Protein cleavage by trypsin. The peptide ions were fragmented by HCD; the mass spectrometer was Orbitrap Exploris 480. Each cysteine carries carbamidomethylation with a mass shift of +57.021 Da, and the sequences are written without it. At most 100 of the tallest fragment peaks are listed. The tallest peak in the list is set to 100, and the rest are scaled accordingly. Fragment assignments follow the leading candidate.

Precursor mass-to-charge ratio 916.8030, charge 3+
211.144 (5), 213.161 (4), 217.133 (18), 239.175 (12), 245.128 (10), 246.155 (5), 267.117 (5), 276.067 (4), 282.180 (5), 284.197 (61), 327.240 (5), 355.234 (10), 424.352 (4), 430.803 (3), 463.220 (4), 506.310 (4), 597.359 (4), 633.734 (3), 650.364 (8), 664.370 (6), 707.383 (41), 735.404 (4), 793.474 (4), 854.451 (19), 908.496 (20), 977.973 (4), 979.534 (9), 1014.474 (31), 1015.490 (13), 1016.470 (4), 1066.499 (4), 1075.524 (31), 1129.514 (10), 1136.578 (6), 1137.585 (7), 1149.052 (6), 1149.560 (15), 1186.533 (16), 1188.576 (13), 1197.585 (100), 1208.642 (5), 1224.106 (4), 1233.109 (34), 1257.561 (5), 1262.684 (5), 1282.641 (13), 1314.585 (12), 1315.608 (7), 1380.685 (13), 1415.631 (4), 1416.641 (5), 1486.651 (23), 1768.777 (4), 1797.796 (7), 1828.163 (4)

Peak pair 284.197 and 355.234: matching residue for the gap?
The residue mass of alanine (A) is 71.037, which matches the gap of 71.037.

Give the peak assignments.
ion	m/z
y2 +AR	246.155
y4 +FI	506.310
y6 +GS	650.364
y7 +G	707.383
y8 +F	854.451
y9 +C	1014.474
y10 +D	1129.514
y11 +G	1186.533
y12 +A	1257.561
y13 +G	1314.585
y14 +T	1415.631
y15 +A	1486.651
y18 +PVD	1797.796
y21^2 +PVR	1075.524
y22^2 +F	1149.052
y23^2 +P	1197.585
y24^2 +A	1233.109
y25^2 +V	1282.641
b3 +ALV	284.197
b4 +A	355.234
y23-H2O^2	1188.576
y24-H2O^2	1224.106
a4	327.240
LV internal	213.161
PF-CO internal	217.133
PF internal	245.128
y22^2 M+1	1149.560
y14 M+1	1416.641

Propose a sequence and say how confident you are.
  ALVAPFPVRPVDATGAGDCFGGSFIAR | 99%

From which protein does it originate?
2-Keto-3-deoxygluconate kinase (kdgK, Q1LDZ5), residues 236 to 262.

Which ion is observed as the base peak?
Peak m/z 1197.585 -> y23^2: the last 23 residues (PFPVRPVDATGAGDCFGGSFIAR), charge 2+.